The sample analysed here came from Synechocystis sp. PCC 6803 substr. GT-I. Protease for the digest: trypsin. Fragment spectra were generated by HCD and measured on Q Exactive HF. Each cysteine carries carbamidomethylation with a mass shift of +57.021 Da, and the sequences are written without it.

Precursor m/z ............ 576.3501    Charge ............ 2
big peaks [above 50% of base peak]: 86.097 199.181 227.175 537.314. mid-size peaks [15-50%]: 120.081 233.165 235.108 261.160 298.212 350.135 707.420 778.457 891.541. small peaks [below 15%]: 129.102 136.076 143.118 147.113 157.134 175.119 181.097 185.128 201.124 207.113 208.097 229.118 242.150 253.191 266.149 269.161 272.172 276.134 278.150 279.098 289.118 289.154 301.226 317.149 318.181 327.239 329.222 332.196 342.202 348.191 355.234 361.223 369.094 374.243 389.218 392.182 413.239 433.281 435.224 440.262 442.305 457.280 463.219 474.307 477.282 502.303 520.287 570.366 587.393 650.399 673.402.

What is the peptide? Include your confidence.
FLLAGIPPAPR
Match confidence: 0.99
Next best: nothing close

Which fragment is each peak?
y1 at 175.119; y2 at 272.172; y4 at 440.262; y5 at 537.314; y5²⁺ at 269.161; y6 at 650.399; y7 at 707.420; y8 at 778.457; y9 at 891.541; b2 at 261.160; b3 at 374.243; b5 at 502.303; y5-NH3 at 520.287; a2 at 233.165; a5 at 474.307; int LA-CO at 157.134; int LA at 185.128; int LL-CO at 199.181; int LL at 227.175; int LAG at 242.150; int PPA at 266.149; int LLA at 298.212; int LLAG at 355.234; L/I immonium at 86.097; F immonium at 120.081